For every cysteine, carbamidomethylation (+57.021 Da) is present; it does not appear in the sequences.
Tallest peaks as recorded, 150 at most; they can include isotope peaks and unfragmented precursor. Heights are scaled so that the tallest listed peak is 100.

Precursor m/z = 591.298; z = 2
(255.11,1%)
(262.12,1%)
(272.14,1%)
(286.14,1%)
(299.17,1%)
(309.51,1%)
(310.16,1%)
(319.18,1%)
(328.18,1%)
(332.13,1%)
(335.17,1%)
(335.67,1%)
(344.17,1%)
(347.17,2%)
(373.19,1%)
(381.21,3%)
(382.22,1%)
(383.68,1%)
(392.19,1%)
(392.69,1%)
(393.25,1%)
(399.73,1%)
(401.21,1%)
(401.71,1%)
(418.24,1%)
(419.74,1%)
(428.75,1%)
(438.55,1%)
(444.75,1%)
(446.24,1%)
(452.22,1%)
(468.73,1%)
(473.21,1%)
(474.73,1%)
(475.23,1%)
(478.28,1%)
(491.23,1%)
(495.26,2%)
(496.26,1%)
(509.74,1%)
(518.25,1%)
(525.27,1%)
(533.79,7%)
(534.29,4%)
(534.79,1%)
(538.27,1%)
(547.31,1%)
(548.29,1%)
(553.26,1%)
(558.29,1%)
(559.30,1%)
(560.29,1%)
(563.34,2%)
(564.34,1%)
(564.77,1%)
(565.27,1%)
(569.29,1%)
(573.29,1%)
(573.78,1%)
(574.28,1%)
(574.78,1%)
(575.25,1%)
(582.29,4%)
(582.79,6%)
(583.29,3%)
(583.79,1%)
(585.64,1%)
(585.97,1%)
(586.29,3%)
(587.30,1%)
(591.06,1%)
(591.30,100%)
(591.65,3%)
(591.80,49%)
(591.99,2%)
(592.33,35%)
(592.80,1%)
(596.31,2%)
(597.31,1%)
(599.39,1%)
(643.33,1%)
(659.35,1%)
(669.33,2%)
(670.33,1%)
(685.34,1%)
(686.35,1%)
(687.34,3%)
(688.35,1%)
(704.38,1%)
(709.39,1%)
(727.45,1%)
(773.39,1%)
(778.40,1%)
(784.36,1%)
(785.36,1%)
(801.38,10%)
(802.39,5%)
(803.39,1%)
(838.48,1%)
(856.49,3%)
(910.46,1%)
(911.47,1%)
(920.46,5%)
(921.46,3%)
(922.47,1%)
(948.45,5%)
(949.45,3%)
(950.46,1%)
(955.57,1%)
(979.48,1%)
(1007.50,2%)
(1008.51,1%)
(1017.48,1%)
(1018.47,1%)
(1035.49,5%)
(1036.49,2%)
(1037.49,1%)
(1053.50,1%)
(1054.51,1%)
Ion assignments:
381.21 → y3+
495.26 → y4+
596.31 → y5+
709.39 → y6+
910.46 → y8+
533.79 → y9++
272.14 → b2+
473.21 → b4+
586.29 → b5+
687.34 → b6+
344.17 → b6++
801.38 → b7+
948.45 → b8+
474.73 → b8++
1035.49 → b9+
518.25 → b9++
525.27 → y9-NH3++
255.11 → b2-NH3+
669.33 → b6-H2O+
335.17 → b6-H2O++
784.36 → b7-NH3+
392.19 → b7-H2O++
1017.48 → b9-H2O+
509.74 → b9-NH3++
659.35 → a6+
773.39 → a7+
920.46 → a8+
582.29 → precursor-H2O++
582.79 → precursor-NH3++
591.30 → precursor++
262.12 → int(NF)
335.67 → b6-H2O++ iso1
382.22 → y3+ iso1
392.69 → b7-H2O++ iso1
475.23 → b8++ iso1
496.26 → y4+ iso1
534.29 → y9++ iso1
534.79 → y9++ iso2
583.29 → precursor-NH3++ iso1
583.79 → precursor-NH3++ iso2
587.30 → b5+ iso1
591.80 → precursor++ iso1
597.31 → y5+ iso1
688.35 → b6+ iso1
785.36 → b7-NH3+ iso1
802.39 → b7+ iso1
803.39 → b7+ iso2
911.47 → y8+ iso1
921.46 → a8+ iso1
922.47 → a8+ iso2
949.45 → b8+ iso1
950.46 → b8+ iso2
1036.49 → b9+ iso1
1037.49 → b9+ iso2
ID: DRSNLTNFSK
Posterior probability: 99%
Alternative assignments: nothing close
Modified residues: none; Bonds covered: 8 of 9; Species: Myxococcus xanthus; Neutral mass: 1180.581 Da

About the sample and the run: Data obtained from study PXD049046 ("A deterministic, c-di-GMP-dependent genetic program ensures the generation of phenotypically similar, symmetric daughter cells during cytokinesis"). Source species: Myxococcus xanthus. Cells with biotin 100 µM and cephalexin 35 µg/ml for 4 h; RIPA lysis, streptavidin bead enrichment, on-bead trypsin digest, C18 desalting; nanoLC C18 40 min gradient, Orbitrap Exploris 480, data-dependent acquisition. Recorded for this sample: material: cells; treatment: biotin 100 µM and cephalexin 35 µg/ml; time: 4 h; medium: 1% CTT liquid medium; extract: streptavidin enrichment of biotinylated proteins, on-bead tryptic digest. Protease for the digest: trypsin. Mass spectrometer Orbitrap Exploris 480, fragmentation HCD.